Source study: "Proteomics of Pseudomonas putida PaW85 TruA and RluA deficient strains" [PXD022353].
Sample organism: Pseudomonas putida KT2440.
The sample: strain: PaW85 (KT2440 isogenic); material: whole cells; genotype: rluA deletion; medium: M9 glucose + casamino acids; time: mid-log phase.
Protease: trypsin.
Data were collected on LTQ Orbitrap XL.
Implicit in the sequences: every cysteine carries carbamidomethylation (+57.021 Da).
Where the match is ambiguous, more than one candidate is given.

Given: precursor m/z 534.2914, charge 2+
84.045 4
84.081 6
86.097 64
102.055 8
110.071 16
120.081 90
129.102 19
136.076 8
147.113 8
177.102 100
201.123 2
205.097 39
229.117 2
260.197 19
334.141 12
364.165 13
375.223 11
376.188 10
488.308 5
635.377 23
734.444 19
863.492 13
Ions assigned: y1 at 147.11 | y2 at 260.20 | y3 at 375.22 | y4 at 488.31 | y5 at 635.38 | y6 at 734.44 | y7 at 863.49 | b2 at 205.10 | b3 at 334.14 | y1-H2O at 129.10 | a2 at 177.10 | internal EV-CO at 201.12 | internal EV at 229.12 | internal FEV at 376.19 | immonium E-H2O at 84.05 | immonium K-NH3 at 84.08 | immonium L/I at 86.10 | immonium E at 102.06 | immonium F at 120.08
Top candidate: GFEVFLDLK
Match confidence: very high, 99%
PTMs: none
Calculated monoisotopic mass: 1066.5699 Da
Precursor error: -1.5 ppm
Matched intensity: 92%
From protein: Orotidine 5'-phosphate decarboxylase (pyrF, Q88LW2)
Protein positions: 56-64
Organism: Pseudomonas putida